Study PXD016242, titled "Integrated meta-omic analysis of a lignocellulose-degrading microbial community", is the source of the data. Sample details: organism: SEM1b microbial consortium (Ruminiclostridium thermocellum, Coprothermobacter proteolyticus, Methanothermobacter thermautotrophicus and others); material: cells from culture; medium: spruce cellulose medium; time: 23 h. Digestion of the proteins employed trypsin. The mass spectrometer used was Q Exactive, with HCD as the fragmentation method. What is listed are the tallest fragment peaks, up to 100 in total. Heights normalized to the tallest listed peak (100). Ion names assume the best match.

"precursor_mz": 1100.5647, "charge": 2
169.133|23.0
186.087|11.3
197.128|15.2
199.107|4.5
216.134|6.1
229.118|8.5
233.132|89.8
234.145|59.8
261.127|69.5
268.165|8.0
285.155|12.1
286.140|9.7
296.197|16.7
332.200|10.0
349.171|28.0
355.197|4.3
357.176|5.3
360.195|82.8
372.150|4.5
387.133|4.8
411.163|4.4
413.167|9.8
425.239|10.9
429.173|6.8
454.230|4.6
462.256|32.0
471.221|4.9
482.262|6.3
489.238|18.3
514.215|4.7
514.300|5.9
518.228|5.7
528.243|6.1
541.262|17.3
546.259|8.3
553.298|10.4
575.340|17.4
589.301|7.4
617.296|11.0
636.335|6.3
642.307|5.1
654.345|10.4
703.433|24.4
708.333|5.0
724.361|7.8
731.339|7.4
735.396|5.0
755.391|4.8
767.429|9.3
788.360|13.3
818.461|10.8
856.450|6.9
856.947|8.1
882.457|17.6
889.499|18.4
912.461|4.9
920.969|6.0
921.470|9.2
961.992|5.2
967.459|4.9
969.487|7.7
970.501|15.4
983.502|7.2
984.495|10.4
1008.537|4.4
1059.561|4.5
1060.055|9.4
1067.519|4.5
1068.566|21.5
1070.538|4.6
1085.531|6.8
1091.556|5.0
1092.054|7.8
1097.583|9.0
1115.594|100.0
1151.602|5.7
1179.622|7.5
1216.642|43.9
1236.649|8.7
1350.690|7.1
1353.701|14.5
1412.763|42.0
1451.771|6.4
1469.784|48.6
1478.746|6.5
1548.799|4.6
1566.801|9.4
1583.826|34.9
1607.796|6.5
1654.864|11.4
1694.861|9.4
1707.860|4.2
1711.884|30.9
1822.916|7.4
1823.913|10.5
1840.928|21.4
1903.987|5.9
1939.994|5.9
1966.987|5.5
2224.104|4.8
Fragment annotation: 234.15 -> y2, 349.17 -> y3, 462.26 -> y4, 575.34 -> y5, 703.43 -> y6, 818.46 -> y7, 889.50 -> y8, 1115.59 -> y10, 1216.64 -> y11, 1412.76 -> y13, 1469.78 -> y14, 735.40 -> y14^2+, 1583.83 -> y15, 1654.86 -> y16, 1711.88 -> y17, 856.45 -> y17^2+, 1840.93 -> y18, 920.97 -> y18^2+, 1939.99 -> y19, 970.50 -> y19^2+, 261.13 -> b2, 360.20 -> b3, 489.24 -> b4, 546.26 -> b5, 617.30 -> b6, 731.34 -> b7, 788.36 -> b8, 1085.53 -> b11, 1966.99 -> b19, 216.13 -> y2-H2O, 1097.58 -> y10-H2O, 1451.77 -> y14-H2O, 1566.80 -> y15-NH3, 1694.86 -> y17-NH3, 1822.92 -> y18-H2O, 1823.91 -> y18-NH3, 912.46 -> y18-NH3^2+, 961.99 -> y19-NH3^2+, 197.13 -> b2-CH4SO, 296.20 -> b3-CH4SO, 425.24 -> b4-CH4SO, 482.26 -> b5-CH4SO, 528.24 -> b5-H2O, 553.30 -> b6-CH4SO, 724.36 -> b8-CH4SO, 967.46 -> b10-NH3, 1067.52 -> b11-H2O, 233.13 -> a2, 332.20 -> a3, 589.30 -> a6, 1068.57 -> parent-CH4SO^2+, 1091.56 -> parent-H2O^2+, 1092.05 -> parent-NH3^2+, 186.09 -> AN internal, 199.11 -> TP internal, 229.12 -> VE internal, 286.14 -> VEG internal, 355.20 -> GPVT internal, 357.18 -> VEGA internal, 372.15 -> EGAN internal, 413.17 -> PEAD internal, 541.26 -> PEADK internal, 654.35 -> PEADKI internal, 856.95 -> y17^2+ iso1, 921.47 -> y18^2+ iso1
Peptide call: M[Oxidation]IVEGANGPVTPEADKILDSK
Probability: 99%
Other contenders: -
Mods: oxidation on M1; Elemental formula: C94H158N24O34S; Precursor mass error: +2.5 ppm; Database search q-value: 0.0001; Source protein: Glutamate dehydrogenase (COPRO5265_0158, B5Y6Y1); Taxon: Coprothermobacter proteolyticus